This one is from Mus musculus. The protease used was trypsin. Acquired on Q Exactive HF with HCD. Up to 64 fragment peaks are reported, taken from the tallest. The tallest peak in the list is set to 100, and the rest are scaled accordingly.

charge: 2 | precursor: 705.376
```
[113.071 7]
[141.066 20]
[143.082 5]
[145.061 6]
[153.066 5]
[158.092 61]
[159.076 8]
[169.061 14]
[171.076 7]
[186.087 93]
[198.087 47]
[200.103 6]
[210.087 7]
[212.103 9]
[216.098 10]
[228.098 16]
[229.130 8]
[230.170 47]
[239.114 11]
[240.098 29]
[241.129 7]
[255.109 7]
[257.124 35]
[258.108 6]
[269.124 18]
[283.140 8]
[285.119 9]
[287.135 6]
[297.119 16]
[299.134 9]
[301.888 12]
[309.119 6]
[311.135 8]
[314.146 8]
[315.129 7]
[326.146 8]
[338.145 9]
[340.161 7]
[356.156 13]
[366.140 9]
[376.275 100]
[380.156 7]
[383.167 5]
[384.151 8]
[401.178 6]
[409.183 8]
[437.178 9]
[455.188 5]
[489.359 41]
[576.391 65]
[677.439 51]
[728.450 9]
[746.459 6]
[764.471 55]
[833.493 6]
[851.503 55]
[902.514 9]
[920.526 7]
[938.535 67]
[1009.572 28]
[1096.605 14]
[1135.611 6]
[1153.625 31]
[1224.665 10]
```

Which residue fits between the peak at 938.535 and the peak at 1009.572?
gap=71.037; residue=alanine (A); residue mass=71.037

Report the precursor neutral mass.
Mass (neutral) 1408.737 Da, computed as (m/z − 1.00728) × 2.

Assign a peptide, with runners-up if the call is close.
{"NAAGSASSSTSLK[TMT6plex]": 0.99}

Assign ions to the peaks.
[(376.275, "y1"), (186.087, "b2"), (938.535, "y7"), (576.391, "y3"), (158.092, "a2"), (851.503, "y6"), (764.471, "y5"), (677.439, "y4"), (230.170, "tag ion"), (198.087, "AGS-H2O internal"), (489.359, "y2"), (257.124, "b3"), (1153.625, "y10"), (240.098, "b3-NH3"), (1009.572, "y8"), (141.066, "SA-H2O internal"), (297.119, "b4-NH3"), (1096.605, "y9"), (169.061, "b2-NH3"), (239.114, "b3-H2O"), (216.098, "AGS internal"), (1224.665, "y11"), (229.130, "a3"), (314.146, "b4"), (159.076, "SA internal"), (384.151, "b5-NH3"), (920.526, "y7-H2O"), (833.493, "y6-H2O"), (145.061, "GS internal"), (200.103, "AAG internal"), (401.178, "b5"), (287.135, "AAGS internal"), (1135.611, "y10-H2O"), (746.459, "y5-H2O"), (455.188, "b6-NH3"), (143.082, "AA internal"), (383.167, "b5-H2O")]

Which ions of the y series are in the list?
y1, y2, y3, y4, y5, y6, y7, y8, y9, y10 and y11.

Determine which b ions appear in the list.
b2, b3, b4 and b5.

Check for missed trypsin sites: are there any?
The peptide contains none.